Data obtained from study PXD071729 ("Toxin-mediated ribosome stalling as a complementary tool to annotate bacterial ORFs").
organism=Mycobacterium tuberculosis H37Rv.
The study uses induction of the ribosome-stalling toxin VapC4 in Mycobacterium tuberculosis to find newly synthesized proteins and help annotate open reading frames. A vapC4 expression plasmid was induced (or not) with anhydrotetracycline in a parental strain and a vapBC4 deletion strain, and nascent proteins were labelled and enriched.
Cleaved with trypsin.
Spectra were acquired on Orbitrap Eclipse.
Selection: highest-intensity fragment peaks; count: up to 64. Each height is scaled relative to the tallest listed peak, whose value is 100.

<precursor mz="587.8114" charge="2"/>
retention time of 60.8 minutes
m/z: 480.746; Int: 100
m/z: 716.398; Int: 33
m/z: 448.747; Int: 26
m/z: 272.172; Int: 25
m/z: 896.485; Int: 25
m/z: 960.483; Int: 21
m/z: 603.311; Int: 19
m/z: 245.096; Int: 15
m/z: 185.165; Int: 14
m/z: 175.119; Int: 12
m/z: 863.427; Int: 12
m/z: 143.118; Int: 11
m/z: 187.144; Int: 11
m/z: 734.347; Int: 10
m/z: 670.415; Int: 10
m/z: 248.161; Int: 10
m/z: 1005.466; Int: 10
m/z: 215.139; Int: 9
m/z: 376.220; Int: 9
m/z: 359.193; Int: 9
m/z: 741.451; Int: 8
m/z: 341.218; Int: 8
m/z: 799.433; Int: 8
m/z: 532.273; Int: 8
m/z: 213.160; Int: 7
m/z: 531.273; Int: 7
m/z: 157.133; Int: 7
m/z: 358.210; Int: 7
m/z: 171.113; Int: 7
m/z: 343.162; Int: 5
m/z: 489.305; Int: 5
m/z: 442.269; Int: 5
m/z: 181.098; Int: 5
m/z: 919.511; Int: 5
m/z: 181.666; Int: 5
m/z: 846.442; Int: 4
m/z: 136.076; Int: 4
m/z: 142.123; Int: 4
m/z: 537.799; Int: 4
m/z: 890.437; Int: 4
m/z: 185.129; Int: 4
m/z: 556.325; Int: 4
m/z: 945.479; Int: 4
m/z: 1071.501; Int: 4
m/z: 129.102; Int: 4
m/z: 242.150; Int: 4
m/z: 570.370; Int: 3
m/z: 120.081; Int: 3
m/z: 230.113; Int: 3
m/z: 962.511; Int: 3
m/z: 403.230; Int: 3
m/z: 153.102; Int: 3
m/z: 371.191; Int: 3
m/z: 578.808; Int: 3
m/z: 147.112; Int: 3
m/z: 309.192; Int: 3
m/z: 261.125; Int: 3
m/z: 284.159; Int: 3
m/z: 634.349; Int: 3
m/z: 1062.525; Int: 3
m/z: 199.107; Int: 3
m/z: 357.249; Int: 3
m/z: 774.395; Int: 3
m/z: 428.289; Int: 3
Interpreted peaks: 175.119 = y1+ | 403.230 = y3+ | 532.273 = y4+ | 603.311 = y5+ | 716.398 = y6+ | 863.427 = y7+ | 960.483 = y8+ | 480.746 = y8++ | 531.273 = y9++ | 215.139 = b2+ | 799.433 = y7-CH4SO+ | 896.485 = y8-CH4SO+ | 448.747 = y8-CH4SO++ | 187.144 = a2+ | 578.808 = prec-H2O++ | 157.133 = internal-LA-CO | 171.113 = internal-TP-CO | 181.098 = internal-TP-H2O | 185.129 = internal-LA | 199.107 = internal-TP | 245.096 = internal-PM(ox) | 261.125 = internal-M(ox)L
Candidate: ITPM(ox)LAEVER
P(correct): 0.99
Modifications: oxidation on M4
Calculated monoisotopic mass: 1173.6064 Da
Mass error: +1.6 ppm
Intensity explained: 58%
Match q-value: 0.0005
Protein: DNA polymerase III subunit alpha (dnaE1, P9WNT7)
Order not shown by the fragments: V8-E9